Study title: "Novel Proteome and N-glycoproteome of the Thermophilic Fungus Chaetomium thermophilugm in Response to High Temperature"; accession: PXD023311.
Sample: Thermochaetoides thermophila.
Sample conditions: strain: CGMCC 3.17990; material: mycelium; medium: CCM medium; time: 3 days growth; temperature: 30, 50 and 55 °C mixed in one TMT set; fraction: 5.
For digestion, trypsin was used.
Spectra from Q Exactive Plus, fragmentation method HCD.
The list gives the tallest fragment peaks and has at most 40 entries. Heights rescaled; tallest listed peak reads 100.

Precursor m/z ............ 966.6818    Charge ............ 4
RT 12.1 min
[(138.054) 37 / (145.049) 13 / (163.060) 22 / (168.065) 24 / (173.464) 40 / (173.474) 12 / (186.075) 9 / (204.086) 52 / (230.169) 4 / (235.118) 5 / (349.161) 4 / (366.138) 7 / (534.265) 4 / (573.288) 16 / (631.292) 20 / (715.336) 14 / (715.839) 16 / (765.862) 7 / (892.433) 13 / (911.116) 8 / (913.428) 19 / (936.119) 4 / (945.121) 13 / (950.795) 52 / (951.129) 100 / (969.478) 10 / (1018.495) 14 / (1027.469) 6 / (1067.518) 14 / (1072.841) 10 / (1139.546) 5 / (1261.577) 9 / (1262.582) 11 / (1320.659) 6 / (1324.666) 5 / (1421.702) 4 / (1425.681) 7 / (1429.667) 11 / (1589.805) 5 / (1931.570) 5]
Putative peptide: [TMT6plex]-GN[Glycan:HexNAc2Hex5]FTNTPGVTPAPHNPQDHFNR (confidence 90%)
Mods: a TMT 6/10/11-plex tag on the N-terminus and an N-glycan of composition HexNAc2Hex5 on N2
Theoretical neutral mass: 3862.7119 Da
Error: -3.6 ppm
Matched intensity: 72%
Bond coverage: 7 of 21
Organism: Chaetomium thermophilum
Observed mass: 3862.698 Da
Order taken from the database: G1-T6, P7-V9, P11-A12, P13-H14, P16-D18, H19-R22
Peak labels: 573.288 is y4 | 913.428 is y7 | 1027.469 is y8 | 1261.577 is y10 | 631.292 is y10^2 | 1429.667 is y12 | 715.336 is y12^2 | 765.862 is y13^2 | 892.433 is y16^2 | 138.054 is oxonium HexNAc fragment | 168.065 is oxonium HexNAc-2H2O | 186.075 is oxonium HexNAc-H2O | 204.086 is oxonium HexNAc | 366.138 is oxonium HexHexNAc | 950.795 is Y1^3 | 1018.495 is Y2^3 | 1425.681 is Y1^2 | 235.118 is int(PH) | 349.161 is int(PHN) | 230.169 is intact tag | 715.839 is y12^2 13C | 951.129 is Y1^3 13C | 1262.582 is y10 13C